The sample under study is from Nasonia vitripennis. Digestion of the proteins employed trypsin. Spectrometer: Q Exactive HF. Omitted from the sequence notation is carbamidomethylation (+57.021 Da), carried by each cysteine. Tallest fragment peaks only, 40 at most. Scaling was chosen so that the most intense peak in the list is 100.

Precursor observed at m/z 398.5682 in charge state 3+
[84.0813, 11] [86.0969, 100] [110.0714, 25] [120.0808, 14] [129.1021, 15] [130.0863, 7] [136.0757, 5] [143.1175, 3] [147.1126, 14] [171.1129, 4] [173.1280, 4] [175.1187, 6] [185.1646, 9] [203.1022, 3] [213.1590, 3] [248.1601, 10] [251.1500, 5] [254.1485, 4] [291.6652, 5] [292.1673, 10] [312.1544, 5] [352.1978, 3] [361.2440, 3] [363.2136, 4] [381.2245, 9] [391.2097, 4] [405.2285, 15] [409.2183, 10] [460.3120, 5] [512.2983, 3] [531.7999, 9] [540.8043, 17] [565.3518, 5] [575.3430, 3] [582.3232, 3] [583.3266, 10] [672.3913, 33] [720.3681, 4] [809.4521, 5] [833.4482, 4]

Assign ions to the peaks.
147.11 (y1+), 248.16 (y2+), 361.24 (y3+), 460.31 (y4+), 575.34 (y5+), 672.39 (y6+), 809.45 (y7+), 405.23 (y7++), 512.30 (y9++), 540.80 (y10++), 171.11 (b2+), 833.45 (b8+), 129.10 (y1-H2O+), 130.09 (y1-NH3+), 531.80 (y10-H2O++), 254.15 (b3-H2O+), 143.12 (a2+), 185.16 (internal-VL-CO), 213.16 (internal-VL), 251.15 (internal-LH), 312.15 (internal-PDV), 352.20 (internal-TLH), 409.22 (internal-GTLH), 84.08 (imm(K-NH3)), 86.10 (imm(L/I)), 110.07 (imm(H))

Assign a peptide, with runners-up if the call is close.
- IGTLHPDVLTK [99%]

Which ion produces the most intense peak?
The m/z 86.0969 peak is imm(L/I), meaning the immonium ion of leucine or isoleucine.

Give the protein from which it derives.
Phenylalanine--tRNA ligase beta subunit (A0A7M6UUY0), residues 561 to 571.

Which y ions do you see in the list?
y1, y2, y3, y4, y5, y6, y7, y9 and y10.

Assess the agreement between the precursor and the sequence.
The theoretical value, m/z 398.5678, yields a relative error of +1.0 ppm.